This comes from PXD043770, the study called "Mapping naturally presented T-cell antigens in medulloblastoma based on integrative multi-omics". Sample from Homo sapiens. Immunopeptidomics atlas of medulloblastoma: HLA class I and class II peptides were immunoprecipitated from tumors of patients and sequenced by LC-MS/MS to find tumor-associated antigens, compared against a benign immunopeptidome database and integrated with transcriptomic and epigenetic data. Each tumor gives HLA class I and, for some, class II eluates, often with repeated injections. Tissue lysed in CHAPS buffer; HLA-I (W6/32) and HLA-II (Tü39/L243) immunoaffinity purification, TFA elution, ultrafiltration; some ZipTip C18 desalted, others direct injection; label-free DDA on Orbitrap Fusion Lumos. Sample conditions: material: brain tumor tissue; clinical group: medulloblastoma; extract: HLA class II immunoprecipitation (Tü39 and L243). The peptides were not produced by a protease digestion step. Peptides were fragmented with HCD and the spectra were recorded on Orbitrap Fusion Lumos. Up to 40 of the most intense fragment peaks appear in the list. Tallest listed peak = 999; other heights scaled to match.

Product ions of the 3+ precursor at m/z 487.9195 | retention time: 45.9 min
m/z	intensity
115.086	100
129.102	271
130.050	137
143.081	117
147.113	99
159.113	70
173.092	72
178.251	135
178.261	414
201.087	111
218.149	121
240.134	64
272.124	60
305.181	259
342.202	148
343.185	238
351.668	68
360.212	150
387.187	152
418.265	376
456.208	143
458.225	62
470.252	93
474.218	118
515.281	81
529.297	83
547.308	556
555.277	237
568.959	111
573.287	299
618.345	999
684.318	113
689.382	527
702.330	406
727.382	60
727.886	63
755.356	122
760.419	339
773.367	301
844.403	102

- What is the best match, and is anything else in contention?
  {"[Acetyl]-SEKSVEAAAELSAK": 0.99}

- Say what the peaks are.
  115.09 [AA-CO internal], 129.10 [y1-H2O], 130.05 [b1], 143.08 [AA internal], 147.11 [y1], 173.09 [EA-CO internal], 201.09 [EA internal], 218.15 [y2], 272.12 [EAA internal], 305.18 [y3], 351.67 [b6^2], 387.19 [b3], 418.27 [y4], 456.21 [b4-H2O], 458.23 [b9^2], 474.22 [b4], 529.30 [y5-H2O], 547.31 [y5], 555.28 [b5-H2O], 573.29 [b5], 618.35 [y6], 684.32 [b6-H2O], 689.38 [y7], 702.33 [b6], 755.36 [b7-H2O], 760.42 [y8], 773.37 [b7], 844.40 [b8]

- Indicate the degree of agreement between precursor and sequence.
  +0.6 ppm, based on a calculated m/z of 487.9192.

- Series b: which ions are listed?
  b1, b3, b4, b5, b6, b7, b8 and b9.

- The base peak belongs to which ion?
  The ion at m/z 618.345 is y6, corresponding to the last 6 residues (AELSAK), charge 1+.